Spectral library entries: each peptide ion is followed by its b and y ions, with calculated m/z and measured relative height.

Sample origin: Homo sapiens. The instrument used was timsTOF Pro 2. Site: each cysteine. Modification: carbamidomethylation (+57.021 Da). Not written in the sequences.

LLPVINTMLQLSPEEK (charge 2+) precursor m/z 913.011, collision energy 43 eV
405.198, 96 y3
423.297, 61 b4
502.251, 100 y4
589.283, 58 y5
702.367, 63 y6
751.471, 37 b7
830.425, 5 y7
943.509, 41 y8
1074.550, 71 y9
1175.598, 34 y10
1236.738, 59 b11
1289.641, 35 y11

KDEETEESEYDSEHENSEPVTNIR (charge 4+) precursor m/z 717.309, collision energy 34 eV
502.214, 31 b4
503.294, 39 y4
602.362, 46 y5
699.415, 100 y6
732.305, 36 b6
813.871, 6 y14^2
895.403, 30 y15^2
948.379, 29 b8
959.924, 47 y16^2
1077.422, 38 b9

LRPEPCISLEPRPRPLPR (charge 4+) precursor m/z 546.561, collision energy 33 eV
367.245, 33 b3
482.309, 51 y4
494.812, 35 y8^2
496.288, 100 b4
559.333, 2 y9^2
593.341, 17 b5
615.875, 32 y10^2
659.391, 21 y11^2
715.933, 33 y12^2
735.462, 18 y6
753.371, 42 b6
773.414, 34 b13^2
844.475, 27 y14^2
866.455, 17 b7
953.487, 34 b8
1292.667, 10 b11

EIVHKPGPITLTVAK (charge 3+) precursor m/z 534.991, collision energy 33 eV
218.150, 27 y2
243.134, 17 b2
266.179, 2 y5^2
316.703, 16 y6^2
317.218, 16 y3
342.202, 15 b3
418.266, 42 y4
421.771, 21 y8^2
450.282, 27 y9^2
479.261, 35 b4
486.287, 4 b9^2
498.808, 23 y10^2
531.350, 22 y5
536.811, 9 b10^2
562.856, 63 y11^2
593.353, 22 b11^2
607.356, 38 b5
631.385, 35 y12^2
632.398, 100 y6
643.877, 8 b12^2
680.919, 21 y13^2
693.411, 13 b13^2
704.409, 8 b6
728.930, 9 b14^2
737.461, 13 y14^2
745.482, 21 y7
761.430, 17 b7
842.535, 13 y8
858.483, 12 b8
899.556, 14 y9
971.567, 8 b9
996.609, 82 y10
1072.615, 12 b10
1124.704, 15 y11
1286.747, 7 b12

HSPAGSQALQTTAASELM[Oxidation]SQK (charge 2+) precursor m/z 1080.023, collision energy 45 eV
736.337, 86 b8
751.365, 64 y6
909.435, 54 y8
977.480, 94 b10
980.472, 35 y9
1081.519, 89 y10
1182.567, 63 y11
1423.710, 100 y13
1537.724, 41 b16

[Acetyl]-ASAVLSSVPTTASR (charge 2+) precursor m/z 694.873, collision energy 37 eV
371.193, 67 b4
571.309, 37 b6
632.336, 100 y6
731.405, 71 y7
905.469, 81 y9
1018.553, 38 y10

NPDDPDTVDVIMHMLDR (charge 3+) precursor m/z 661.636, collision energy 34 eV
401.689, 42 y6^2
403.230, 100 y3
534.270, 63 y4
565.278, 89 y9^2
671.329, 54 y5
722.850, 71 y12^2
725.319, 72 b13^2
755.284, 73 b7
771.376, 68 y13^2
802.370, 97 y6
828.890, 68 y14^2
847.382, 57 b15^2
886.403, 96 y15^2
915.454, 59 y7
969.380, 41 b9
1068.448, 32 b10
1129.549, 31 y9

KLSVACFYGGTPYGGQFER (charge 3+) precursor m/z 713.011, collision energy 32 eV
428.287, 28 b4
428.701, 27 y7^2
451.230, 36 y3
477.227, 100 y8^2
499.324, 18 b5
527.751, 44 y9^2
542.268, 28 b10^2
579.289, 18 y4
584.773, 20 y11^2
592.792, 37 b11^2
636.310, 25 y5
659.354, 26 b6
693.331, 43 y6
806.423, 42 b7
856.395, 28 y7
953.448, 47 y8
969.486, 12 b8
1026.508, 18 b9
1083.529, 22 b10
1168.538, 18 y11
1184.577, 15 b11

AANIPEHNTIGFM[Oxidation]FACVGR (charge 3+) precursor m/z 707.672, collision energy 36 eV
232.140, 61 y2
370.208, 65 b4
428.694, 100 y7^2
491.239, 66 y4
559.783, 61 b11^2
562.277, 71 y5
709.345, 69 y6
763.356, 59 y13^2
856.380, 41 y7
932.945, 40 y16^2
948.453, 39 b9
1003.449, 34 y8
1060.470, 30 y9
1061.537, 40 b10
1118.559, 49 b11
1274.602, 61 y11